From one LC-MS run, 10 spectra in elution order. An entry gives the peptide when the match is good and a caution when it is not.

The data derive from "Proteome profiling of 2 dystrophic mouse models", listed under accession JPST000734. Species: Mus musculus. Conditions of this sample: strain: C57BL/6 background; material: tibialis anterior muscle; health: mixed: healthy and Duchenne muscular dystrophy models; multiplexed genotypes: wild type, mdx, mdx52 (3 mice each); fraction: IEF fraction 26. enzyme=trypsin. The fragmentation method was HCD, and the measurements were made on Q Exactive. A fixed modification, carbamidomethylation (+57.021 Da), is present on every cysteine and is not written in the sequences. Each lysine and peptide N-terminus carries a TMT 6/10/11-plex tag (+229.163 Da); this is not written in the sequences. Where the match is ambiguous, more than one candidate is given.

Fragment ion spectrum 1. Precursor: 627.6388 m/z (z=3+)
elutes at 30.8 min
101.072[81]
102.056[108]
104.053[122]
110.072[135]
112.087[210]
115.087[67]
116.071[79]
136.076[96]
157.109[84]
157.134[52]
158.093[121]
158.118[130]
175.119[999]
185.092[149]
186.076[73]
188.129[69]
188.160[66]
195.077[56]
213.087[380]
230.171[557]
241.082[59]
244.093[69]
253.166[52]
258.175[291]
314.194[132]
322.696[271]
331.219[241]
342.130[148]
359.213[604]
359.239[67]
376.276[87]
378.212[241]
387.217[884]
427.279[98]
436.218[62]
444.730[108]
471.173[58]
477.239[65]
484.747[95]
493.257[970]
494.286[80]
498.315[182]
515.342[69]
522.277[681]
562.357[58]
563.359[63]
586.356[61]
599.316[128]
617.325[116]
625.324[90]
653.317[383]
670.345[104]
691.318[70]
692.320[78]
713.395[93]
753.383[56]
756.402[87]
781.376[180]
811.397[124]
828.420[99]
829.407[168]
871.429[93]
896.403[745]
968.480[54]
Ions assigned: 175.119 [y1], 331.219 [y2], 515.342 [y4], 258.175 [y4^2], 322.696 [y5^2], 387.217 [y6^2], 444.730 [y7^2], 493.257 [y8^2], 359.213 [b1], 522.277 [b2], 653.317 [b3], 781.376 [b4], 896.403 [b5], 157.109 [y1-H2O], 158.093 [y1-NH3], 314.194 [y2-NH3], 427.279 [y3-NH3], 498.315 [y4-NH3], 756.402 [y6-NH3], 378.212 [y6-H2O^2], 871.429 [y7-NH3], 436.218 [y7-NH3^2], 968.480 [y8-NH3], 484.747 [y8-NH3^2], 494.286 [a2], 625.324 [a3], 753.383 [a4], 185.092 [internal-DP-CO], 213.087 [internal-DP], 244.093 [internal-QD], 342.130 [internal-PDE], 471.173 [internal-PDEE], 101.072 [Imm-Q], 102.056 [Imm-E], 104.053 [Imm-M], 112.087 [Imm-R-NH3], 136.076 [Imm-Y], 230.171 [cleaved tag]
Leading candidate: EYMQDPDEEALRR (prob. 99%)
Modifications: only the fixed ones | Theoretical neutral mass: 1879.8937 Da | Mass error: +0.5 ppm | Bonds covered: 11 of 12 | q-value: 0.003 | Protein: LIM domain-binding protein 3 (Ldb3, Q9JKS4) | Taxon: Mus musculus | Residues whose order the peaks leave open: A10-L11

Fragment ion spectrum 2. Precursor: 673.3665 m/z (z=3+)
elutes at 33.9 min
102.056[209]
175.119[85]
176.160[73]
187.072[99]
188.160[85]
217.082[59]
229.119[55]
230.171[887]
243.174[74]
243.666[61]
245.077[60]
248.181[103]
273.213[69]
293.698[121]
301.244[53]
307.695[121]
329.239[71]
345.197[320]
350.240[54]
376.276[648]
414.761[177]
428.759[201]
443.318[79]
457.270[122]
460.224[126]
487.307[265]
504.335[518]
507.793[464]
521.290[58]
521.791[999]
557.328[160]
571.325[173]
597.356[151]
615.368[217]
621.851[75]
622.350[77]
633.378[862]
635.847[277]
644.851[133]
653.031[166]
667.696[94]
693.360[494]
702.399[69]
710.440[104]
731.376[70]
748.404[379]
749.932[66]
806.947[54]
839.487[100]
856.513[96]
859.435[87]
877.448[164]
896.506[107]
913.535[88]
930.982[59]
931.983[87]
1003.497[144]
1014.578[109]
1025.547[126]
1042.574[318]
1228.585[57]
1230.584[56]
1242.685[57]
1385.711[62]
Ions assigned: 376.276 [y1], 504.335 [y2], 633.378 [y3], 748.404 [y4], 877.448 [y5], 329.239 [b1], 243.174 [b2^2], 307.695 [b3^2], 856.513 [b5], 428.759 [b5^2], 913.535 [b6], 457.270 [b6^2], 1042.574 [b7], 521.791 [b7^2], 571.325 [b8^2], 635.847 [b9^2], 1385.711 [b10], 693.360 [b10^2], 487.307 [y2-NH3], 615.368 [y3-H2O], 731.376 [y4-NH3], 859.435 [y5-H2O], 597.356 [b3-NH3], 710.440 [b4-NH3], 839.487 [b5-NH3], 896.506 [b6-NH3], 1025.547 [b7-NH3], 301.244 [a1], 1014.578 [a7], 667.696 [prec-NH3^3], 187.072 [internal-EG], 217.082 [internal-EN(+0.98)-CO], 229.119 [internal-EV], 245.077 [internal-EN(+0.98)], 102.056 [Imm-E], 230.171 [cleaved tag]
Leading candidate: VRELEGEVEN(+0.98)EQK (prob. 99%)
Modifications: deamidation on N10 | Theoretical neutral mass: 2017.0733 Da | Mass error: +2.1 ppm | Bonds covered: 11 of 12 | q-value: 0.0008 | Residues whose order the peaks leave open: L4-E5

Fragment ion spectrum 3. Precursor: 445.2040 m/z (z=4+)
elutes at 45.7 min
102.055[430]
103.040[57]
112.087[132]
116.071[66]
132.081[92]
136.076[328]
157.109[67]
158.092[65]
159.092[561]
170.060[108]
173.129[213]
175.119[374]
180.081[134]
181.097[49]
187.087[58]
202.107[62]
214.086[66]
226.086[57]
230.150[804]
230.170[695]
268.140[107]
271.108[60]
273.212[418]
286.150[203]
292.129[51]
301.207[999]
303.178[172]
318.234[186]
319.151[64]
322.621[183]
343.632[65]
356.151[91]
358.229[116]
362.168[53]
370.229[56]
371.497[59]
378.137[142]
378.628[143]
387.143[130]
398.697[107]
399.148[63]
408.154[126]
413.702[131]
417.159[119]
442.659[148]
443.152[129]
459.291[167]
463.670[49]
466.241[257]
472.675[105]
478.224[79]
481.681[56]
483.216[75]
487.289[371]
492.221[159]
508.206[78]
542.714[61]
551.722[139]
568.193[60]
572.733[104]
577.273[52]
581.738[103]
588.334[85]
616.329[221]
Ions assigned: 175.119 [y1], 303.178 [y2], 466.241 [y3], 417.159 [y6^2], 481.681 [y7^2], 581.738 [y9^2], 301.207 [b1], 487.289 [b2], 616.329 [b3], 157.109 [y1-H2O], 158.092 [y1-NH3], 286.150 [y2-NH3], 577.273 [y4-H2O], 408.154 [y6-H2O^2], 472.675 [y7-H2O^2], 572.733 [y9-H2O^2], 273.212 [a1], 459.291 [a2], 588.334 [a3], 292.129 [internal-YQ], 102.055 [Imm-E], 112.087 [Imm-R-NH3], 136.076 [Imm-Y], 159.092 [Imm-W], 230.170 [cleaved tag]
Leading candidate: AWESLEEAEYQR, carrying a calcium ion in place of two protons (+37.947 Da) at an undetermined site (prob. 90%)
Protein: Spectrin beta chain, erythrocytic (Sptb, P15508) | Taxon: Mus musculus

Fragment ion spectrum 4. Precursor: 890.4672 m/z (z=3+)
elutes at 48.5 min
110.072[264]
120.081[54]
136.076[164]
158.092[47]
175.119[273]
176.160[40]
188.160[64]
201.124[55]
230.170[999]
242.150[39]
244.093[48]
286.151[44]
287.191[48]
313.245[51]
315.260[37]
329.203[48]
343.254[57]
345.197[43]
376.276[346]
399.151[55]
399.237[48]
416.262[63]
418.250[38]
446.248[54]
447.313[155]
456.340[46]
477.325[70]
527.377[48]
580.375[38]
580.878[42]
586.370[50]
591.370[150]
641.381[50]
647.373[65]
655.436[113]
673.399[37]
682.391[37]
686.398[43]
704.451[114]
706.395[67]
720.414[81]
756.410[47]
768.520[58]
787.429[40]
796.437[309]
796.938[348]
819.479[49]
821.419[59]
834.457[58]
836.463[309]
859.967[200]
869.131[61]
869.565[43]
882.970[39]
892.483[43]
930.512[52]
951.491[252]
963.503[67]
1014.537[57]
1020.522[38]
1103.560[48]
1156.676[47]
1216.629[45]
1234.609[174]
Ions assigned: 175.119 [y1], 416.262 [y3], 586.370 [y5], 673.399 [y6], 836.463 [y7], 951.491 [y8], 1234.609 [y11], 796.437 [y12^2], 720.414 [b4], 834.457 [b5], 963.503 [b6], 158.092 [y1-NH3], 286.151 [y2-NH3], 399.237 [y3-NH3], 787.429 [y12-H2O^2], 399.151 [internal-PADD], 641.381 [internal-DKPA], 136.076 [Imm-Y], 230.170 [cleaved tag], 796.938 [y12^2 isotope]
Leading candidate: TLM(+31.99)LNEDKPADDYSAVLQR (prob. 85%); something else (prob. 15%)
Modifications: dioxidation on M3 | Theoretical neutral mass: 2668.3784 Da | Mass error: +0.5 ppm | Bonds covered: 11 of 18 | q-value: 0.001 | Protein: Sarcalumenin (Srl, Q7TQ48) | Taxon: Mus musculus | Residues whose order the peaks leave open: T1-L4, P9-D11, A15-V16, L17-Q18

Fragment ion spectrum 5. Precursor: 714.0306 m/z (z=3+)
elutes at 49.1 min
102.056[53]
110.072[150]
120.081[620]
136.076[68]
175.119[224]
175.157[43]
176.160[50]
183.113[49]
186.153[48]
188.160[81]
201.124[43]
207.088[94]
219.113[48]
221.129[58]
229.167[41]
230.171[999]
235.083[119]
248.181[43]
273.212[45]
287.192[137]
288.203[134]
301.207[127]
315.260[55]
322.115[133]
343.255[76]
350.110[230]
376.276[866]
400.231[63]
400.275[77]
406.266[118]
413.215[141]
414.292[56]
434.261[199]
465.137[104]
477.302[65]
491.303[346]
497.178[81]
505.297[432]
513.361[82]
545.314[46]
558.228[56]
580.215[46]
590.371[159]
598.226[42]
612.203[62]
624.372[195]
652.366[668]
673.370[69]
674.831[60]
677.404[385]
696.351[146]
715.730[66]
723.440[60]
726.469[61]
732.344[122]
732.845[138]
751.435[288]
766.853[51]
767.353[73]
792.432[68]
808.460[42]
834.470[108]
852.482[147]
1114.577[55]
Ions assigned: 376.276 [y1], 491.303 [y2], 590.371 [y3], 677.404 [y4], 792.432 [y5], 287.192 [b1], 434.261 [b2], 505.297 [b3], 652.366 [b4], 751.435 [b5], 852.482 [b6], 1114.577 [b8], 674.831 [b10^2], 732.344 [b11^2], 834.470 [b6-H2O], 766.853 [b12-H2O^2], 406.266 [a2], 477.302 [a3], 624.372 [a4], 723.440 [a5], 183.113 [internal-VT-H2O], 201.124 [internal-VT], 207.088 [internal-D(-18.01)H-CO], 219.113 [internal-FA], 235.083 [internal-D(-18.01)H], 350.110 [internal-DD(-18.01)H], 465.137 [internal-DD(-18.01)HD], 497.178 [internal-FDD(-18.01)H], 110.072 [Imm-H], 120.081 [Imm-F], 230.171 [cleaved tag], 732.845 [b11^2 isotope], 767.353 [b12-H2O^2 isotope]
Leading candidate: GFAFVTFDD(-18.01)HDSVDK (prob. 75%); GFAFVTFD(-18.01)DHDSVDK (prob. 10%); something else (prob. 15%)

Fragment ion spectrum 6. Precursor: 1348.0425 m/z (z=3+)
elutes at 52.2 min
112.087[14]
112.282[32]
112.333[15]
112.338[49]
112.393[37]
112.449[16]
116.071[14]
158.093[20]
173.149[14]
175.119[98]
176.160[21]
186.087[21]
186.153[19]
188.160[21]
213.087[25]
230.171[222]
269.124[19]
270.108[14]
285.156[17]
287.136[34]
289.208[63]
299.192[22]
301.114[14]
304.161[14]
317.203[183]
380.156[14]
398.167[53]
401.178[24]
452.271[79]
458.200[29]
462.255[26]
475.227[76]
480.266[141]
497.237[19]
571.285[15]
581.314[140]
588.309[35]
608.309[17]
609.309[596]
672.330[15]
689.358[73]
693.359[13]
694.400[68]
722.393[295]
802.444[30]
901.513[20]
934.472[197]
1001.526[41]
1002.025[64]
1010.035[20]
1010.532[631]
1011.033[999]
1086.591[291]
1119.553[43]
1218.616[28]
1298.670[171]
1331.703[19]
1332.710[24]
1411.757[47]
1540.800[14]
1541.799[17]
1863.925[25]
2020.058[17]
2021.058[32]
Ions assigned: 175.119 [y1], 2021.058 [y16], 1011.033 [y16^2], 317.203 [b1], 158.093 [y1-NH3], 1002.025 [y16-H2O^2], 289.208 [a1], 401.178 [internal-DER], 112.087 [Imm-R-NH3], 230.171 [cleaved tag]
Leading candidate: SITN(+0.98)DSAVLSLFQSINTM(+15.99)HPQLLELLNQLDERR (prob. 15%); ARQFM(+15.99)MTLTGRMIVAEGLLHDSQDLHVLDTLER (prob. 10%); SITNDSAVLSLFQSIN(+0.98)TM(+15.99)HPQLLELLNQLDERR (prob. 5%); something else (prob. 70%)

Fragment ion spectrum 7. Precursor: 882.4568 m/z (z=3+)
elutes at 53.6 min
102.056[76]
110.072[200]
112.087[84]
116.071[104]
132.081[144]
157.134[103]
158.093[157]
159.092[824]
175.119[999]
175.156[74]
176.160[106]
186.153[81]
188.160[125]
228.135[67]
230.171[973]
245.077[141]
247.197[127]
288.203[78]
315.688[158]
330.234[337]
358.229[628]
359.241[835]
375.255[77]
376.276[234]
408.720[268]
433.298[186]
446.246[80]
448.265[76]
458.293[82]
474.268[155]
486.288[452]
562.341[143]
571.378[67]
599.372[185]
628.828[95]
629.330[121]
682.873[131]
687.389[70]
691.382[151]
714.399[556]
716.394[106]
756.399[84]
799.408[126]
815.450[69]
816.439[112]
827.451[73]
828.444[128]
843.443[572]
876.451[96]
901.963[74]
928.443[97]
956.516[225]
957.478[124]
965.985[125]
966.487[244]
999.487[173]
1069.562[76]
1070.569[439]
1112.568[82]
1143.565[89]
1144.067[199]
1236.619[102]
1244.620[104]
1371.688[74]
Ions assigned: 175.119 [y1], 288.203 [y2], 359.241 [y3], 474.268 [y4], 315.688 [y5^2], 816.439 [y7], 408.720 [y7^2], 965.985 [y17^2], 1144.067 [y20^2], 358.229 [b1], 486.288 [b2], 599.372 [b3], 714.399 [b4], 843.443 [b5], 1070.569 [b7], 1143.565 [b18^2], 158.093 [y1-NH3], 799.408 [y7-NH3], 928.443 [y8-NH3], 999.487 [y9-NH3], 1112.568 [y10-NH3], 1371.688 [y13-NH3], 957.478 [y17-NH3^2], 330.234 [a1], 458.293 [a2], 571.378 [a3], 815.450 [a5], 876.451 [prec-NH3^3], 228.135 [internal-LN], 245.077 [internal-DE], 102.056 [Imm-E], 112.087 [Imm-R-NH3], 159.092 [Imm-W], 230.171 [cleaved tag], 966.487 [y17^2 isotope]
Leading candidate: QQLDELNWSTALAEGERDALR selected as M+1 (prob. 99%)
Modifications: only the fixed ones | Theoretical neutral mass: 2643.3455 Da | Bonds covered: 12 of 20 | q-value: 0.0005 | Protein: Synemin (Synm, Q70IV5) | Taxon: Mus musculus | Residues whose order the peaks leave open: L6-N7, W8-E14, G15-E16

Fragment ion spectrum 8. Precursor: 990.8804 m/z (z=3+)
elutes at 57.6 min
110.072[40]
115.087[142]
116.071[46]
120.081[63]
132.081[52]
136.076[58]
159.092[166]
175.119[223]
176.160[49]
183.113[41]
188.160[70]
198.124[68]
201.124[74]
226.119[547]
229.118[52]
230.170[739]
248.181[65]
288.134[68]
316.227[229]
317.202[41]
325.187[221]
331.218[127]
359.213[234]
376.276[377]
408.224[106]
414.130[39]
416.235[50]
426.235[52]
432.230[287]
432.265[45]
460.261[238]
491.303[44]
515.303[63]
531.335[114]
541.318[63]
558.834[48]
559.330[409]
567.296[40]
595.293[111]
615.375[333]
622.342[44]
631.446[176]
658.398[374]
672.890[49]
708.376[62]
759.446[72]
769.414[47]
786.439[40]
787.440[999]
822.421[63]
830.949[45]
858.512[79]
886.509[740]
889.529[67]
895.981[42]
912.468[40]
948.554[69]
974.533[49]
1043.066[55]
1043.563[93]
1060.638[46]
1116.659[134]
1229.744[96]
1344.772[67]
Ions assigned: 175.119 [y1], 631.446 [y3], 316.227 [y3^2], 889.529 [y5], 1116.659 [y8], 558.834 [y8^2], 1229.744 [y9], 615.375 [y9^2], 1344.772 [y10], 672.890 [y10^2], 1043.066 [y16^2], 359.213 [b1], 460.261 [b2], 559.330 [b3], 658.398 [b4], 787.440 [b5], 886.509 [b6], 541.318 [b3-H2O], 331.218 [a1], 432.265 [a2], 531.335 [a3], 759.446 [a5], 858.512 [a6], 183.113 [internal-TV-H2O], 198.124 [internal-PQ-CO], 201.124 [internal-TV], 226.119 [internal-PQ], 229.118 [internal-VE], 288.134 [internal-TW], 325.187 [internal-VPQ], 426.235 [internal-PQVT], 159.092 [Imm-W], 230.170 [cleaved tag], 1043.563 [y16^2 isotope]
Leading candidate: ETVVEVPQVTWEDIGGLE(+14.02)DVKR (prob. 70%); ETVVEVPQVTWEDIGGLED(+14.02)VKR (prob. 15%)
Protein: Transitional endoplasmic reticulum ATPase (Vcp, Q01853) | Taxon: Mus musculus

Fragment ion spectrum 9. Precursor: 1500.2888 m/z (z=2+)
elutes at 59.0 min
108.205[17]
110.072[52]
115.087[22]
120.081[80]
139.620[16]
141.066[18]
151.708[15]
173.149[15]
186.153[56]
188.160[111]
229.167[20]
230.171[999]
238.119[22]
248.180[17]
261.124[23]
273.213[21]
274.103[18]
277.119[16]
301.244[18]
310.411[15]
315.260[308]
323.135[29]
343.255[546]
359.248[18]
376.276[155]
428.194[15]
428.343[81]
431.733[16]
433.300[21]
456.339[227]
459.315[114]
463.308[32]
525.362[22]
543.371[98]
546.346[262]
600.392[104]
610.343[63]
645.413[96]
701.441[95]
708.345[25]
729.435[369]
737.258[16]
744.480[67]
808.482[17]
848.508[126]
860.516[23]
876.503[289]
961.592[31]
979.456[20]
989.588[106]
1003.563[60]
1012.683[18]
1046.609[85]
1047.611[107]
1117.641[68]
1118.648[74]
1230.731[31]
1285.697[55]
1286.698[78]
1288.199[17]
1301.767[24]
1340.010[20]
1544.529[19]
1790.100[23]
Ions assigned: 376.276 [y1], 610.343 [y3], 808.482 [y5], 343.255 [b1], 456.339 [b2], 543.371 [b3], 600.392 [b4], 729.435 [b5], 876.503 [b6], 989.588 [b7], 1046.609 [b8], 1117.641 [b9], 1230.731 [b10], 1301.767 [b11], 359.248 [y1-NH3], 459.315 [y2-CH4SO], 546.346 [y3-CH4SO], 645.413 [y4-CH4SO], 744.480 [y5-CH4SO], 1003.563 [y8-CH4SO], 1285.697 [y11-CH4SO], 525.362 [b3-H2O], 315.260 [a1], 428.343 [a2], 701.441 [a5], 848.508 [a6], 961.592 [a7], 274.103 [internal-SGE], 277.119 [internal-EF], 120.081 [Imm-F], 230.171 [cleaved tag], 1047.611 [b8 isotope], 1118.648 [b9 isotope], 1286.698 [y11-CH4SO isotope]
Leading candidate: LISGEFIGALAMSEPNAGSDVVSM(+15.99)K selected as M+2 (prob. 85%); LISGEFIGALAMSEPN(+0.98)AGSDVVSM(+15.99)K selected as M+1 (prob. 10%)
Modifications: oxidation on M24 | Theoretical neutral mass: 2996.5604 Da | Bonds covered: 14 of 24 | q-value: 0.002 | Protein: Isovaleryl-CoA dehydrogenase, mitochondrial (Ivd, Q9JHI5) | Taxon: Mus musculus | Residues whose order the peaks leave open: M12-D20, S23-M24

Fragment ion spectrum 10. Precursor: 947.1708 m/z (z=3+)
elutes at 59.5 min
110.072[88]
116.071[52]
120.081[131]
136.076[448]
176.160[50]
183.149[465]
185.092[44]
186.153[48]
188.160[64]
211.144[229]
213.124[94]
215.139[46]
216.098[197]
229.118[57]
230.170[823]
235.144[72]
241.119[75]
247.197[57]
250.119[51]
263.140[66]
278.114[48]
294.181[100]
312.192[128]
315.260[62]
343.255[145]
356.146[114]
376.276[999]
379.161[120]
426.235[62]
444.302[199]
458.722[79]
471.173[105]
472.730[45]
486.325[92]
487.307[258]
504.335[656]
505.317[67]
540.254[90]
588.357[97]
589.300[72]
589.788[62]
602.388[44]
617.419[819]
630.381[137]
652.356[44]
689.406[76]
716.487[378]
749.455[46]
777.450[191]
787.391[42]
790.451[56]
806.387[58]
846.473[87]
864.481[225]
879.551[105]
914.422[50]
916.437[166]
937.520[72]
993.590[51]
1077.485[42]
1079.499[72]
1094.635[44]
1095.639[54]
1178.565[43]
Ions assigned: 376.276 [y1], 504.335 [y2], 617.419 [y3], 716.487 [y4], 879.551 [y5], 993.590 [y6], 1094.635 [y7], 343.255 [b1], 444.302 [b2], 630.381 [b3], 777.450 [b4], 864.481 [b5], 486.325 [y2-H2O], 487.307 [y2-NH3], 846.473 [b5-H2O], 315.260 [a1], 602.388 [a3], 749.455 [a4], 183.149 [internal-PI-CO], 185.092 [internal-SP], 211.144 [internal-PI], 213.124 [internal-PE(+14.02)-CO], 215.139 [internal-IT], 216.098 [internal-TN], 235.144 [internal-YV-CO], 241.119 [internal-PE(+14.02)], 250.119 [internal-NY-CO], 263.140 [internal-YV], 278.114 [internal-NY], 294.181 [internal-PIT-H2O], 312.192 [internal-PIT], 356.146 [internal-PE(+14.02)D], 379.161 [internal-TNY], 426.235 [internal-PITN], 471.173 [internal-PE(+14.02)DD], 589.300 [internal-PITNY], 120.081 [Imm-F], 136.076 [Imm-Y], 230.170 [cleaved tag], 1095.639 [y7 isotope]
Leading candidate: LTWFSPE(+14.02)DDGGSPITNYVIQK (prob. 55%); LTWFSPED(+14.02)DGGSPITNYVIQK (prob. 15%); LTWFSPEDD(+14.02)GGSPITNYVIQK (prob. 15%); something else (prob. 15%)
Protein: Titin (Ttn, A2ASS6) | Taxon: Mus musculus